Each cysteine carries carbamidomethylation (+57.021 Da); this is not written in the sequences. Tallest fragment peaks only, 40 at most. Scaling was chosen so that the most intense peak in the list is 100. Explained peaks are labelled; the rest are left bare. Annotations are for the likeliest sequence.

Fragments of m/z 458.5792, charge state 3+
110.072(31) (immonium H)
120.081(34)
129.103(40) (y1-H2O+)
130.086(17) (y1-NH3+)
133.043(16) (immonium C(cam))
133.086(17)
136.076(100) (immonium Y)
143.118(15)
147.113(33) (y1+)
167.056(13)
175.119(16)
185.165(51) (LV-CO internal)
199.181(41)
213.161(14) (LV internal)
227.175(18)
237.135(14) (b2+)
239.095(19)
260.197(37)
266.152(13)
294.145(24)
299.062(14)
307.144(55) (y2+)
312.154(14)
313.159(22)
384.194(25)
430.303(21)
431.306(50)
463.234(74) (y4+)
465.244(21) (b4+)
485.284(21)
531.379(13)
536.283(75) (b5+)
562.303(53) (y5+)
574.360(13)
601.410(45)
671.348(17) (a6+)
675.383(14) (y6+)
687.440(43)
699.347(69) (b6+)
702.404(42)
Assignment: HVDLAYLVGVCK, 0.99
Modifications: only the fixed ones
Elemental formula: C62H100N16O17S
Calculated monoisotopic mass: 1372.7173 Da
Bonds covered: 8 of 11
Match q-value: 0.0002

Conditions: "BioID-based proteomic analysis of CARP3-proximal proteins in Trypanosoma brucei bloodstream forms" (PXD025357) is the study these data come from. Organism: Trypanosoma brucei. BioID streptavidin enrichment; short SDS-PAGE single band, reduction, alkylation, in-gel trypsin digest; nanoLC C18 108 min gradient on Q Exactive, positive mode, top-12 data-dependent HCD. Recorded for this sample: material: cells; time: bloodstream form. The proteins underwent trypsin digestion. Data were collected on Q Exactive. Fragments with a clear isotope pattern were recalculated as singly charged ions.